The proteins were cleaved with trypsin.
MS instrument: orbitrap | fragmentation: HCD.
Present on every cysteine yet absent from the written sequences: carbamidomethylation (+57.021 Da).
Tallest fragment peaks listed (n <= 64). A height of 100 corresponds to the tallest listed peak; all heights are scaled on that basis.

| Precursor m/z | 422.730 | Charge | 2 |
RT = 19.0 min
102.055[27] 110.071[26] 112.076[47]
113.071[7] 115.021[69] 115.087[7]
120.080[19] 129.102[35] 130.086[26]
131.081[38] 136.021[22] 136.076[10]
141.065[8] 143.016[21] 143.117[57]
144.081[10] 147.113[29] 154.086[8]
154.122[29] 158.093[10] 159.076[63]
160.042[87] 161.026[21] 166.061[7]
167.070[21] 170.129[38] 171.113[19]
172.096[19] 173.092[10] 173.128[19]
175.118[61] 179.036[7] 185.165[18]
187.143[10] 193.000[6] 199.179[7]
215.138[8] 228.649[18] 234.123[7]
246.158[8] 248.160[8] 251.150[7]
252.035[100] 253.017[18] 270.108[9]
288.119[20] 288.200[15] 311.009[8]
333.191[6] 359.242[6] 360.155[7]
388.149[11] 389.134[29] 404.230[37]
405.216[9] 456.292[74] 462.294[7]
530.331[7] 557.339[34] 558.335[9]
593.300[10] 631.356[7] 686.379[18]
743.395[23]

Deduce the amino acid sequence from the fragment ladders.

The precursor has m/z 422.730 and charge 2+, which gives a neutral mass of 843.445 Da.

y ions, from the C-terminus, starting at water plus a proton (19.018):
y1 175.118: +156.100 = R
y2 246.158: +71.040 = A
y3 359.242: +113.084 = L/I
y4 456.292: +97.050 = P
y5 557.339: +101.047 = T
y6 686.379: +129.040 = E
y7 743.395: +57.016 = G
Step from the last y ion to MH+: 101.06 = T

From a start of one proton (1.007), the b ions read from the N-terminal end:
b2 159.076: +158.069 = a gap (could be A + S, or G + T, in either order)
b3 288.119: +129.043 = E

The matched peptide is TGETPLAR, calculated mass 843.445 Da. The ladders do not distinguish L from I.

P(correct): 99%
Explained peaks: 456.29 -> y(4), 159.08 -> b(2), 175.12 -> y(1), 131.08 -> a(2), 557.34 -> y(5), 102.06 -> immonium E, 743.40 -> y(7), 288.12 -> b(3), 686.38 -> y(6), 228.65 -> y(4)++, 158.09 -> y(1)-NH3, 270.11 -> b(3)-H2O, 141.07 -> b(2)-H2O, 246.16 -> y(2), 359.24 -> y(3)